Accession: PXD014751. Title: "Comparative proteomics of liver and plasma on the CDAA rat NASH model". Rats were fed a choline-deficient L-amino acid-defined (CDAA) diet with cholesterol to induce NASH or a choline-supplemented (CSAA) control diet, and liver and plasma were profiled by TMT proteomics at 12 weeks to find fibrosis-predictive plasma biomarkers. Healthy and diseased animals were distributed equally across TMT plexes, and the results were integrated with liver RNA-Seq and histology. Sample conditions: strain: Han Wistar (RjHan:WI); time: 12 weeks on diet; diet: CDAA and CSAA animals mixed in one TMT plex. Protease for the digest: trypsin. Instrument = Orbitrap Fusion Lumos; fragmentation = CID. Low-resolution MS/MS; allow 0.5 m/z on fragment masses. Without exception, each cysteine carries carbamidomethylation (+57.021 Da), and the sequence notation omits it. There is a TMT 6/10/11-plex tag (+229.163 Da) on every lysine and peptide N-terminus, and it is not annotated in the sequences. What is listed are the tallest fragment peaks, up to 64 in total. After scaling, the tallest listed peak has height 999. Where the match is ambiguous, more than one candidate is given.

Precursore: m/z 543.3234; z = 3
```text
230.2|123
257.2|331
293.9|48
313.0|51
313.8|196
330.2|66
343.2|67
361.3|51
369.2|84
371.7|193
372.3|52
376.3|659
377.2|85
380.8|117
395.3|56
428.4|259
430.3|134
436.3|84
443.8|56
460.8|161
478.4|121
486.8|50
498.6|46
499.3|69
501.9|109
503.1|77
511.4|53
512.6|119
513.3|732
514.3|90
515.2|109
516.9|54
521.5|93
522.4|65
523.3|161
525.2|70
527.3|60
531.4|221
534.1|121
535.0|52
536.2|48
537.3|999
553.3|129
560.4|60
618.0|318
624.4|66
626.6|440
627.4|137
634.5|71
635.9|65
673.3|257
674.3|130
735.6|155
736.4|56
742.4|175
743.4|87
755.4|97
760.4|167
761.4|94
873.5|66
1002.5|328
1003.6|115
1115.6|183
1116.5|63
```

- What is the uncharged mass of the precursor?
  From (m/z − 1.00728) × 3 we get 1626.948 Da.

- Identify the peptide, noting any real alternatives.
  MAAGISLELHK
How sure: 99%
Runners-up: nothing close

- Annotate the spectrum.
  y1 = 376.3 | y2 = 513.3 | y2 2+ = 257.2 | y4 = 755.4 | y6 2+ = 478.4 | y10 2+ = 634.5 | b1 = 361.3 | b4 = 560.4 | b5 = 673.3 | b6 = 760.4 | b6 2+ = 380.8 | b7 = 873.5 | b8 = 1002.5 | b8 2+ = 501.9 | b9 = 1115.6 | b6-H2O = 742.4 | b6-H2O 2+ = 371.7 | b7-H2O 2+ = 428.4 | b10-H2O 2+ = 618.0 | y3 or b10 2+ = 626.6 | prec-H2O 3+ = 537.3 | y1 13C = 377.2 | y2 13C = 514.3 | b5 13C = 674.3 | b6-H2O 13C = 743.4 | b6 13C = 761.4 | b8 13C = 1003.6 | b9 13C = 1116.5

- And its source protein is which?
  Retinoid-inducible serine carboxypeptidase (Scpep1, Q920A6), residues 172 to 182.

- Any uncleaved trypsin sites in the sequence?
  No missed cleavages.

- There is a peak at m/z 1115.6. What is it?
  m/z 1115.6, ion b9, the first 9 residues (MAAGISLEL), charge 1+.

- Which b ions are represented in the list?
  b1, b4, b5, b6, b7, b8 and b9.